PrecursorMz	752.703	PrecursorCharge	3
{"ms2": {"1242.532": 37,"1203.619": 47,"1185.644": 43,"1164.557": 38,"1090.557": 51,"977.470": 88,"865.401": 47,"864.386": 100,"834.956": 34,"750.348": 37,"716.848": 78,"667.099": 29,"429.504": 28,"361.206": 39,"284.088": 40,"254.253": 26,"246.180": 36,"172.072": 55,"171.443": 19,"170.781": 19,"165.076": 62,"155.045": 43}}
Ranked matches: {"GNEEAGTTHGVLLLNSNGMDVK": "high, 90%"}
Modified residues: none
Intensity explained: 58%
Annotation: 864.386 is y8, 977.470 is y9, 172.072 is b2, 1090.557 is y10, 1203.619 is y11, 155.045 is b2-NH3, 1185.644 is y11-H2O, 284.088 is b3-NH3, 361.206 is y3, 750.348 is y7, 246.180 is y2

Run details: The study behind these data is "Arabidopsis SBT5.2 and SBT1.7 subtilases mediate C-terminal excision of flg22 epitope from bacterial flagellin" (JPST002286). Recorded for this sample: organism: Arabidopsis thaliana; strain: Columbia; material: native 2D gel piece of submerged culture medium; genotype: wild type; medium: B5 liquid medium with 1% sucrose; extract: in-gel Lys-C/trypsin digest; in-gel activity: highest active spot. The peptides result from digestion with trypsin. The instrument was Q Exactive, and the fragmentation method was HCD.